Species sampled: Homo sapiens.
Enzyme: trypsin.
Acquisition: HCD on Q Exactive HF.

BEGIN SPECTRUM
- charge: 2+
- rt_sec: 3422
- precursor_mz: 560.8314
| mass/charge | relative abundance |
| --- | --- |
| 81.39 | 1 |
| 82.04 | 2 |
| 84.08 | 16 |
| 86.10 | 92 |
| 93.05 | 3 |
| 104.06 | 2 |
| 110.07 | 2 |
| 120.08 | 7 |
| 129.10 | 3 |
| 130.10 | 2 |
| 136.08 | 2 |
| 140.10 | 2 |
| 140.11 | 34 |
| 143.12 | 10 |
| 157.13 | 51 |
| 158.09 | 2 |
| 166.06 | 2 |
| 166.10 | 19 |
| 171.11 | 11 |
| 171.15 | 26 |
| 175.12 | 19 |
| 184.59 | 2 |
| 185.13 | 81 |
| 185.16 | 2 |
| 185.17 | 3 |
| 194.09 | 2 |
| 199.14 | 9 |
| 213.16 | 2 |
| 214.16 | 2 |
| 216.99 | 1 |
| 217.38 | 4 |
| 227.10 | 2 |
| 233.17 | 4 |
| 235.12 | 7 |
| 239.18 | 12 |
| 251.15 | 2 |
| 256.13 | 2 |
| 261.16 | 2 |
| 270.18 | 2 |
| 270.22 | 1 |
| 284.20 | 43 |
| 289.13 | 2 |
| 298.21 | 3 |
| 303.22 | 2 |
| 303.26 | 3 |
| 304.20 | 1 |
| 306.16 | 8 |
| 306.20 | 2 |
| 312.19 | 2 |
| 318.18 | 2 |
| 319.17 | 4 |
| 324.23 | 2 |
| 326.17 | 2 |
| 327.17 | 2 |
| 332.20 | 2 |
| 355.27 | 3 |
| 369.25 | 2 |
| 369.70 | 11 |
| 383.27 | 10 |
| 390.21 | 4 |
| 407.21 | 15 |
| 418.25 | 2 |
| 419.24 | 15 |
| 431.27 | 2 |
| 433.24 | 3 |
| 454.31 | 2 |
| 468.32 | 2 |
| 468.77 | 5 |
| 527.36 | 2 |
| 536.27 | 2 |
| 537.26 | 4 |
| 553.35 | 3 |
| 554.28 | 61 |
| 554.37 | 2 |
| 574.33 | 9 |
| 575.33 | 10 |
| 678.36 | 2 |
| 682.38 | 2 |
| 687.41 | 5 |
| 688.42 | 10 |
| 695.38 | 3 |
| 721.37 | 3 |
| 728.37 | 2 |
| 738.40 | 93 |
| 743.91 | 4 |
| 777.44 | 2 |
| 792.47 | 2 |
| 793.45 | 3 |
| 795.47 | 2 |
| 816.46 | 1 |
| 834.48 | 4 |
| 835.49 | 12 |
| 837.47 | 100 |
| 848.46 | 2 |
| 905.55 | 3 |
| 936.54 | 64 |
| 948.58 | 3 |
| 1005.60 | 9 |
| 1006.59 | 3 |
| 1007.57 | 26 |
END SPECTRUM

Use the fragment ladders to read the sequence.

The precursor sits at m/z 560.8314 with charge 2+, so the neutral mass is 1119.648 Da.

y series, read from the C-terminus, beginning at water plus a proton (19.018):
y1 175.12: +156.10 = R
y2 306.16: +131.04 = M
y3 407.21: +101.05 = T
y4 554.28: +147.07 = F
y? 738.40: +184.12 = perhaps A + L/I (order unknown)
y? 837.47: +99.07 = V
y? 936.54: +99.07 = V
y? 1007.57: +71.03 = A
Last y ion to MH+: 113.09 = L/I

b series, read from the N-terminus, beginning at a proton (1.007):
b2 185.13: +184.12 = perhaps A + L/I (order unknown)
b3 284.20: +99.07 = V
b4 383.27: +99.07 = V

Sequence with mass gaps: LAVV{184.12}FTMR. Leu and Ile weigh the same, so both are written L.

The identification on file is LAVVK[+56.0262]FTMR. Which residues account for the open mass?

Gap 184.12 -> K[+56.0262] (184.121)
Peptide mass: 1119.647 Da (calculated).

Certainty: 90%
Explained peaks: L/I immonium at 86.10 | F immonium at 120.08 | int. AV-CO at 143.12 | a2+ at 157.13 | y1-NH3+ at 158.09 | int. AV at 171.11 | int. VV-CO at 171.15 | y1+ at 175.12 | b2+ at 185.13 | int. VV at 199.14 | int. AVV at 270.18 | b3+ at 284.20 | y2-NH3+ at 289.13 | int. K[+56.0262]F-CO at 304.20 | y2+ at 306.16 | int. K[+56.0262]F at 332.20 | a4+ at 355.27 | y5++ at 369.70 | b4+ at 383.27 | y3+ at 407.21 | y6++ at 419.24 | int. VK[+56.0262]F at 431.27 | int. K[+56.0262]FT at 433.24 | int. AVVK[+56.0262] at 454.31 | y7++ at 468.77 | y4-H2O+ at 536.27 | y4+ at 554.28 | y5-NH3+ at 721.37 | y5+ at 738.40 | y6+ at 837.47 | y7+ at 936.54 | y8+ at 1007.57